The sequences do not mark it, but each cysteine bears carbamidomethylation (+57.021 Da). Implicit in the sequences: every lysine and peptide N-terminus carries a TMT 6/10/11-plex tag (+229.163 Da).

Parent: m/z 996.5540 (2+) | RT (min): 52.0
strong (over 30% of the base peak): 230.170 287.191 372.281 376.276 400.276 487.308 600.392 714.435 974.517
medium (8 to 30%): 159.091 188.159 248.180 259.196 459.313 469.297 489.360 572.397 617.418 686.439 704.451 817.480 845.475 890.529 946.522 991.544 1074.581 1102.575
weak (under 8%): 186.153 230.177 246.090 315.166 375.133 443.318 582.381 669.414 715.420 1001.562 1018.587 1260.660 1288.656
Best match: GISLNMEQWSQLK
Certainty: near certain, 99%
Could also be: none found
Backbone bonds with an ion: 12 of 12 | Measured neutral mass: 1991.093 Da
Fragment ions: 376.28 -> y1, 489.36 -> y2, 617.42 -> y3, 704.45 -> y4, 890.53 -> y5, 1018.59 -> y6, 287.19 -> b1, 400.28 -> b2, 487.31 -> b3, 600.39 -> b4, 714.44 -> b5, 845.48 -> b6, 974.52 -> b7, 1102.58 -> b8, 1288.66 -> b9, 686.44 -> y4-H2O, 1001.56 -> y6-NH3, 1260.66 -> y8-H2O, 469.30 -> b3-H2O, 582.38 -> b4-H2O, 259.20 -> a1, 372.28 -> a2, 459.31 -> a3, 572.40 -> a4, 817.48 -> a6, 946.52 -> a7, 1074.58 -> a8, 246.09 -> internal NM, 315.17 -> internal SLN, 375.13 -> internal NME, 159.09 -> W immonium, 230.17 -> cleaved tag

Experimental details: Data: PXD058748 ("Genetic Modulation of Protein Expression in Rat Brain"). The sample was prepared from Rattus norvegicus. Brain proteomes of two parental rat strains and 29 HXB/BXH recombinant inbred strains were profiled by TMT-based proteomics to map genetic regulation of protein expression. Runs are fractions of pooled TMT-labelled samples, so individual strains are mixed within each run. Conditions of this sample: material: whole brain. The peptides result from digestion with trypsin. Recorded with HCD fragmentation (instrument: Orbitrap Fusion).